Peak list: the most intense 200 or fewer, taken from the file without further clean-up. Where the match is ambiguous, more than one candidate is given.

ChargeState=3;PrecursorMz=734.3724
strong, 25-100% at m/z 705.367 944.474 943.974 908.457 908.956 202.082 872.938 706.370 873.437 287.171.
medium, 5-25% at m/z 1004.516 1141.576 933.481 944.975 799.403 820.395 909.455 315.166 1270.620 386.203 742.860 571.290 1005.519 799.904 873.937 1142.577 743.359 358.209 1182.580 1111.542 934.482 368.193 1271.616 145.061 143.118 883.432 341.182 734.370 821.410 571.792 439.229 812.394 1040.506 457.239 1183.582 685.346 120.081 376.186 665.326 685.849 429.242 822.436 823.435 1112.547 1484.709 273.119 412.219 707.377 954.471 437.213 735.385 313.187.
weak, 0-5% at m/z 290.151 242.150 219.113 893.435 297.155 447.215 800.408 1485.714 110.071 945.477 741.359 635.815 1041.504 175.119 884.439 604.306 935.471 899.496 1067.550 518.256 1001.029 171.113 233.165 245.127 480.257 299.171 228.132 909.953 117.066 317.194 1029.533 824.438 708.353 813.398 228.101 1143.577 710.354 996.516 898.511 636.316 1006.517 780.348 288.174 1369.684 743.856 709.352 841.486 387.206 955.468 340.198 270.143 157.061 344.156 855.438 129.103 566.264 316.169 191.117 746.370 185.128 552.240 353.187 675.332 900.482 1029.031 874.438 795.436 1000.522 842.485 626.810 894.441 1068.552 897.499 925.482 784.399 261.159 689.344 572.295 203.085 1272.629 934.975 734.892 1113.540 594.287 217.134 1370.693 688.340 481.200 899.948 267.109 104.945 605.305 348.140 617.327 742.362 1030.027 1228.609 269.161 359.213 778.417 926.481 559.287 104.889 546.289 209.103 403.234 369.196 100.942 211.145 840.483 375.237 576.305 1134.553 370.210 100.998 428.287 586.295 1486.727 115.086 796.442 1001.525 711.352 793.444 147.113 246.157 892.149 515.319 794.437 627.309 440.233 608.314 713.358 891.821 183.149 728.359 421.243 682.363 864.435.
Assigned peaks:
110.071	Imm-H
117.066	a2
120.081	Imm-F
143.118	int. GL-CO
145.061	b2
171.113	int. GL
175.119	y1
185.128	int. LA
191.117	int. AF-CO
202.082	b3
203.085	b3 isotope
209.103	int. HA
219.113	int. AF
228.132	int. GGL
233.165	int. FI-CO
242.150	int. GLA
246.157	y2
261.159	int. FI
267.109	int. EH
287.171	a4
288.174	a4 isotope
290.151	int. AAF
297.155	b4-H2O
299.171	int. GGLA
313.187	int. GLAA
315.166	b4
316.169	b4 isotope
317.194	y3
353.187	y6++
358.209	a5
359.213	a5 isotope
368.193	b5-H2O
369.196	b5-H2O isotope
376.186	int. FID
386.203	b5
387.206	b5 isotope
403.234	int. LAAF
429.242	a6
437.213	int. VEHA
439.229	b6-H2O
440.233	b6-H2O isotope
457.239	b6
480.257	y4
571.290	y10++
571.792	y10++ isotope
572.295	y10++ 2nd isotope
586.295	b7-H2O
604.306	b7
605.305	b7 isotope
608.314	y5
626.810	y11-H2O++
627.309	y11-H2O++ isotope
635.815	y11++
636.316	y11++ isotope
685.346	y12++
685.849	y12++ isotope
688.340	y6-NH3
705.367	y6
706.370	y6 isotope
707.377	y6 2nd isotope
734.370	p+++
742.860	y13++
743.359	y13++ isotope
743.856	y13++ 2nd isotope
799.403	y14++
799.904	y14++ isotope
800.408	y14++ 2nd isotope
820.395	y7
872.938	y15++
873.437	y15++ isotope
873.937	y15++ 2nd isotope
874.438	y15++ 3rd isotope
899.948	y16-NH3++
908.457	y16++
908.956	y16++ isotope
909.455	y16++ 2nd isotope
909.953	y16++ 3rd isotope
933.481	y8
934.482	y8 isotope
943.974	y17++
944.474	y17++ isotope
944.975	y17++ 2nd isotope
945.477	y17++ 3rd isotope
1000.522	y18++
1001.029	y18++ isotope
1001.525	y18++ 2nd isotope
1004.516	y9
1005.519	y9 isotope
1006.517	y9 2nd isotope
1029.031	y19++
1029.533	y19++ isotope
1030.027	y19++ 2nd isotope
1141.576	y10
1142.577	y10 isotope
1143.577	y10 2nd isotope
1270.620	y11
1271.616	y11 isotope
1272.629	y11 2nd isotope
1369.684	y12
1370.693	y12 isotope
1484.709	y13
1485.714	y13 isotope
1486.727	y13 2nd isotope
Proposed sequence: SGGLAAFIDVEHALDPQYAAR - 99%
Mods: none; Molecular formula: C98H149N27O31; Monoisotopic mass: 2200.0913 Da; Cleavages seen: 19 of 20; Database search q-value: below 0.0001; Protein match: Protein RecA (recA, B2UPW5); Location: 98-118; Protein's organism: Akkermansia muciniphila; Neutral mass: 2200.095 Da; Residues whose order the peaks leave open: S1-G2

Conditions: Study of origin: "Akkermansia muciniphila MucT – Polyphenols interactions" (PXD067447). The sample derives from Akkermansia muciniphila ATCC BAA-835. Conditions of this sample: strain: MucT (ATCC BAA-835); material: cells; medium: basal medium; treatment: vehicle control; time: 12 h. The sample was digested using trypsin. Spectra were acquired by HCD fragmentation; the instrument was Orbitrap Exploris 480.